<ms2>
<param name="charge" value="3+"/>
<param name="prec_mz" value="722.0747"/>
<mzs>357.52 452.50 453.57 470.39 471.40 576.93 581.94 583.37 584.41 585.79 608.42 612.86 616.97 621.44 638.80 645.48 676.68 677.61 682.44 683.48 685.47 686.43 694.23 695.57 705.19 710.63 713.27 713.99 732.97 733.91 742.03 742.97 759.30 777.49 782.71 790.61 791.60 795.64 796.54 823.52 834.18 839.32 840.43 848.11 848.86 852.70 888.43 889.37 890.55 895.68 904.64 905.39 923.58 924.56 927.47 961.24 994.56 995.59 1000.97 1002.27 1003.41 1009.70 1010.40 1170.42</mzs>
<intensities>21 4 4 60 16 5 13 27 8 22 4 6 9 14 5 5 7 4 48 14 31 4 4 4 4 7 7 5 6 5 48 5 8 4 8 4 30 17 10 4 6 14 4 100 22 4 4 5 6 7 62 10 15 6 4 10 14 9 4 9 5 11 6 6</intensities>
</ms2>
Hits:
#1 DKPEPTGYNPAAQLVLLPLK (prob. 99%)
Formula: C100H162N24O29; Monoisotopic mass: 2163.1940 Da; Bond coverage: 11 of 19; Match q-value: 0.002; Observed mass: 2163.202 Da; Specificity: one end was not made by the enzyme
Annotated peaks:
470.39,y4
583.37,y5 +L
682.44,y6 +V
795.64,y7 +L
923.58,y8 +Q
994.56,y9 +A
581.94,y11^2 +PA
961.24,y18^2
888.43,b8
1002.27,b9 +N
1170.42,b11 +PA
585.79,b11^2
621.44,b12^2 +A
685.47,b13^2 +Q
742.03,b14^2 +L
791.60,b15^2 +V
904.64,b17^2 +LL
1009.70,b19^2 +PL
848.11,y16^2 or b16^2
471.40,y4+i
584.41,y5+i
683.48,y6+i
796.54,y7+i
924.56,y8+i
995.59,y9+i
1003.41,b9+i

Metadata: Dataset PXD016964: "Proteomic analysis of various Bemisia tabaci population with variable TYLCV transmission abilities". Organism: Bemisia tabaci. Sample conditions: material: whole adult insects; medium: cotton seedlings. The sample was digested using trypsin. The data come from LTQ Orbitrap Velos. Low-resolution MS/MS; allow 0.5 m/z on fragment masses.